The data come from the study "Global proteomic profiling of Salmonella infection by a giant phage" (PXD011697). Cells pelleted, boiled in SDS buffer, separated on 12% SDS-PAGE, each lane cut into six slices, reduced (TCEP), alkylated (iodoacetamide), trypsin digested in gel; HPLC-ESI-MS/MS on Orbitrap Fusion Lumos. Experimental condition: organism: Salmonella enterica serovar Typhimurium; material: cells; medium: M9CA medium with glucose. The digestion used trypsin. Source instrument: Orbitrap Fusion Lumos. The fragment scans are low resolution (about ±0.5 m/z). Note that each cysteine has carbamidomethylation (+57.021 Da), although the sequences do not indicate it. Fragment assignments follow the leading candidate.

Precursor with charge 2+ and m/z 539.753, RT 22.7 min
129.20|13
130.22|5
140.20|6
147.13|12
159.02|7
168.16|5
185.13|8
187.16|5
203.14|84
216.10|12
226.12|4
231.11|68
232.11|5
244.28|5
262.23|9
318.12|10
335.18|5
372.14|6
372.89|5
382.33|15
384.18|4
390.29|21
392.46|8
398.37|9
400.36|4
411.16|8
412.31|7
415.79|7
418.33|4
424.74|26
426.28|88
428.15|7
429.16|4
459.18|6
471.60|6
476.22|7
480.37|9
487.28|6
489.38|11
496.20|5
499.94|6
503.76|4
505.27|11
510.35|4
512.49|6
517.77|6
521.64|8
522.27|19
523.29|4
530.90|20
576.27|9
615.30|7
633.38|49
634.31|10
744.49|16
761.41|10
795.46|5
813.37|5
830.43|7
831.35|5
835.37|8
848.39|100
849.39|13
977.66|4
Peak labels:
129.20  y1-H2O+
147.13  y1+
203.14  a2+
231.11  b2+
262.23  y2+
318.12  b3+
390.29  y3+
424.74  y8++
428.15  b4-H2O+
480.37  y9-H2O++
487.28  y4-H2O+
489.38  y9++
505.27  y4+
530.90  precursor-H2O++
576.27  y5+
615.30  y6-H2O+
633.38  y6+
634.31  y6+ isotope
761.41  y7+
830.43  y8-H2O+
848.39  y8+
849.39  y8+ isotope
Putative IDs: {"TESQGADKDK": "99%"}
Molecular formula: C42H71N13O20; Calculated monoisotopic mass: 1077.4938 Da; Bonds covered: 9 of 9; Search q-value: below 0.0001; Neutral mass: 1077.491 Da